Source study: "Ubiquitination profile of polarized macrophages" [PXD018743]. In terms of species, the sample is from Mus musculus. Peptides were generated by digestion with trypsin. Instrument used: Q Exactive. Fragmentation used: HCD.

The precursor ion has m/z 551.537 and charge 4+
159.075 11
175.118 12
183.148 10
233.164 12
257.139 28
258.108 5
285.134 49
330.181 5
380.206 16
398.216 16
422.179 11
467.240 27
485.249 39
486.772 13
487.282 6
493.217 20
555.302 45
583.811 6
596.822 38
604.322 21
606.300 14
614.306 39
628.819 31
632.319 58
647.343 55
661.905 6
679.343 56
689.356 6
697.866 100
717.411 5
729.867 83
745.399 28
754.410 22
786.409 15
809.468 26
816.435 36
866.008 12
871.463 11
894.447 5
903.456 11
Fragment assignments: 175.12 -> y1+ +R; 422.18 -> y3+ +C[Carbamidomethyl]S; 493.22 -> y4+ +A; 606.30 -> y5+ +L; 816.44 -> y7+ +PI; 486.77 -> y8++ +R; 555.30 -> y9++ +H; 628.82 -> y10++ +M[Oxidation]; 679.34 -> y11++ +T; 729.87 -> y12++ +T; 786.41 -> y13++ +L; 903.46 -> y15++ +SF; 689.36 -> y17+++ +FL; 285.13 -> b2+ +HF; 398.22 -> b3+ +L; 485.25 -> b4+ +S; 632.32 -> b5+ +F; 745.40 -> b6+ +L; 596.82 -> y10-CH4SO++; 647.34 -> y11-CH4SO++; 697.87 -> y12-CH4SO++; 754.41 -> y13-CH4SO++; 871.46 -> y15-CH4SO++; 894.45 -> y15-H2O++; 380.21 -> b3-H2O+; 467.24 -> b4-H2O+; 614.31 -> b5-H2O+; 257.14 -> a2+; 604.32 -> a5+; 717.41 -> a6+
Candidates, best first:
#1 HFLSFLTTM[Oxidation]HRPILAC[Carbamidomethyl]SR | 99%
Calculated monoisotopic mass: 2202.1190 Da
Share of listed intensity explained: 90%
Bond coverage: 15 of 17
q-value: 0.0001
Protein match: Protein PML (Pml, Q60953)
Protein's organism: Mus musculus
Neutral mass: 2202.119 Da
Order not shown by the fragments: P12-I13, C16-S17